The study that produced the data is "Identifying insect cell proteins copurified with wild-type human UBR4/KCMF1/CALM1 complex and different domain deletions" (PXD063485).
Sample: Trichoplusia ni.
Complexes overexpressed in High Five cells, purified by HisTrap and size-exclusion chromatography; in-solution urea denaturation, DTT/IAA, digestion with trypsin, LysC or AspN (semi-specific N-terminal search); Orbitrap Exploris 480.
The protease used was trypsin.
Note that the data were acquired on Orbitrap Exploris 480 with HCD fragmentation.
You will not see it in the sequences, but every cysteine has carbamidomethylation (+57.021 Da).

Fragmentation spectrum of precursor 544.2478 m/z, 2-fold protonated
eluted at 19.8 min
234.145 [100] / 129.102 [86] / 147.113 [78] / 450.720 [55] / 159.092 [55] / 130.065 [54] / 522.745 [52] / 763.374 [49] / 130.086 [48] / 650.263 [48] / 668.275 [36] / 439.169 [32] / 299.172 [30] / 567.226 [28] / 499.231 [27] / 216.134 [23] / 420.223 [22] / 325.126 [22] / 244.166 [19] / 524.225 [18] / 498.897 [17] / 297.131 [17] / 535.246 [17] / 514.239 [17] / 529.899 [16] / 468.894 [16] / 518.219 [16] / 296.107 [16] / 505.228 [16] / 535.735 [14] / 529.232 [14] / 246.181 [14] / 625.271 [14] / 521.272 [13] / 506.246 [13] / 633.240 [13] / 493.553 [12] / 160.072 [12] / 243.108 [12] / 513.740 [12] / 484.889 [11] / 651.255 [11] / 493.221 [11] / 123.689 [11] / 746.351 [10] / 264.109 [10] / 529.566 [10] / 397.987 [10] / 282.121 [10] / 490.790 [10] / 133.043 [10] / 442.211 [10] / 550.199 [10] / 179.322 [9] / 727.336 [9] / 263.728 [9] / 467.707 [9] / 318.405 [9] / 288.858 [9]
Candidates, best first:
#1 (carb)-GSHNQTWSK [highly likely, 85%]
Calculated monoisotopic mass: 1086.4843 Da; Precursor mass error: -3.0 ppm; Backbone bonds with an ion: 7 of 8; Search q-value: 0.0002; From protein: Biorientation of chromosomes in cell division protein 1-like 1 isoform X1 (LOC113494958, A0A7E5VM79); Residues: 631-639; Organism: Trichoplusia ni; Order taken from the database: G1-S2
What each peak is:
  129.102 y1-H2O
  130.086 y1-NH3
  147.113 y1
  159.092 imm W
  160.072 a2
  216.134 y2-H2O
  234.145 y2
  243.108 NQ internal
  297.131 a3
  325.126 b3
  420.223 y3
  439.169 b4
  442.211 y7-NH3²⁺
  450.720 y7²⁺
  521.272 y4
  535.246 precursor-H2O²⁺
  535.735 precursor-NH3²⁺
  550.199 b5-NH3
  567.226 b5
  650.263 b6-H2O
  651.255 b6-NH3
  668.275 b6
  746.351 y6-NH3
  763.374 y6